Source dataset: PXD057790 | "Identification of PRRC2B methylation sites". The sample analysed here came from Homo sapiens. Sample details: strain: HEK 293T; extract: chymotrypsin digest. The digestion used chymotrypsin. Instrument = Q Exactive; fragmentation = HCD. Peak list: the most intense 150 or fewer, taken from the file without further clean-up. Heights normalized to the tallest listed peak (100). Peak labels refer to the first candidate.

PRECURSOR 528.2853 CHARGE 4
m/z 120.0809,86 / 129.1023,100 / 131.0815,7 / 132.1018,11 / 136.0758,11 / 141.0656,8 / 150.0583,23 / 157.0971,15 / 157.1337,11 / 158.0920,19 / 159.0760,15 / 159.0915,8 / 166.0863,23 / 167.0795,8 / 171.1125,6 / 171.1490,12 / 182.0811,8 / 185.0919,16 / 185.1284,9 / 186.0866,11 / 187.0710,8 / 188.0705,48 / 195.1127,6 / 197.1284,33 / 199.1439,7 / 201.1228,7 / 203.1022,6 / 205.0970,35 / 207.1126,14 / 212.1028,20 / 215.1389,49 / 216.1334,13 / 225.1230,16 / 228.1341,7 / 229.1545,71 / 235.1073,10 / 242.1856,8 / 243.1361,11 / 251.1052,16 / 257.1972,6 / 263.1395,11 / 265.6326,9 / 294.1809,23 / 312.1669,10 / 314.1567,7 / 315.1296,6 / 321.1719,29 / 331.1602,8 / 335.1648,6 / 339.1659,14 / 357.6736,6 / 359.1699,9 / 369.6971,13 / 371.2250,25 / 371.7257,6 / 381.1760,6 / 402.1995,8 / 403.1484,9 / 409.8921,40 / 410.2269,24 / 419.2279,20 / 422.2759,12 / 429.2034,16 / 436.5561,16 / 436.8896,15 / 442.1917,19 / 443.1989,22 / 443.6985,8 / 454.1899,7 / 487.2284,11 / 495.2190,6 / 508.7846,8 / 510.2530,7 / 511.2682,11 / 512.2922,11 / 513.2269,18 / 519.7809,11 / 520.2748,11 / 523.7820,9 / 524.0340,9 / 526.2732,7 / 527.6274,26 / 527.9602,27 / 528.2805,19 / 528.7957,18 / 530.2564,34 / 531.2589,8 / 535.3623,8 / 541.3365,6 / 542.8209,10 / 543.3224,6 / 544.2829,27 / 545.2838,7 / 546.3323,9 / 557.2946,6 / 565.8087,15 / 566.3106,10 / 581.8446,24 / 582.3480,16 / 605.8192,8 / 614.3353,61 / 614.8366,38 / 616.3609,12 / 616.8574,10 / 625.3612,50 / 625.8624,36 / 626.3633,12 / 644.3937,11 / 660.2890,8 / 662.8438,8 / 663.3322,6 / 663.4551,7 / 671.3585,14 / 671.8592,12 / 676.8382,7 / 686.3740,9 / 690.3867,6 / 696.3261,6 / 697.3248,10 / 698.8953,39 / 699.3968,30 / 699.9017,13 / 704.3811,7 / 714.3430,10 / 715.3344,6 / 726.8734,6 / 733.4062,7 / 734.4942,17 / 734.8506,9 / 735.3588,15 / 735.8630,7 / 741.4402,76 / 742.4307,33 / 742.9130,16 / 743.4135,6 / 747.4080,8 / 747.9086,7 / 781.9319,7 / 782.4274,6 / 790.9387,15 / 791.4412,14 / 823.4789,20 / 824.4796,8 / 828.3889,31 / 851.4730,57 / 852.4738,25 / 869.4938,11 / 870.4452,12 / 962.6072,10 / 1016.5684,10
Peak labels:
ion	m/z
y1 +F	166.09
y2 +K	294.18
y3 +K	422.28
y4 +I	535.36
y5 +K	663.46
y6 +A	734.49
y8 +DI	962.61
y9²⁺ +E	546.33
y10²⁺ +A	581.84
y11²⁺ +S	625.36
y12²⁺ +F	698.90
y14²⁺ +PS	790.94
b2 +SK	216.13
b3 +D	331.16
b4 +A	402.20
b5 +Q	530.26
b5²⁺	265.63
b6²⁺ +P	314.16
b7 +S	714.34
b7²⁺	357.67
y11-H2O²⁺	616.36
y12-NH3²⁺	690.39
y13-H2O²⁺	733.41
y14-H2O²⁺	781.93
b5-NH3	513.23
b7-H2O	696.33
b14-H2O²⁺	715.33
prec-H2O⁴⁺	523.78
prec-NH3⁴⁺	524.03
internal DAQ	315.13
internal SAED	403.15
immonium F	120.08
b5 M+1	531.26
y10²⁺ M+1	582.35
y11-H2O²⁺ M+1	616.86
y11²⁺ M+1	625.86
y11²⁺ M+2	626.36
y12²⁺ M+1	699.40
y12²⁺ M+2	699.90
y14-H2O²⁺ M+1	782.43
y14²⁺ M+1	791.44
Rank 1: SKDAQPSFSAEDIAKIKKF (very strong)
Molecular formula: C95H152N24O30 | Calculated mass: 2109.1106 Da | Error: +0.7 ppm | Share of listed intensity explained: 27% | Bond coverage: 16 of 18 | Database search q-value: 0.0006 | From protein: DNA replication licensing factor MCM3 (MCM3, P25205) | Residues the ladder does not order: S1-K2, D12-I13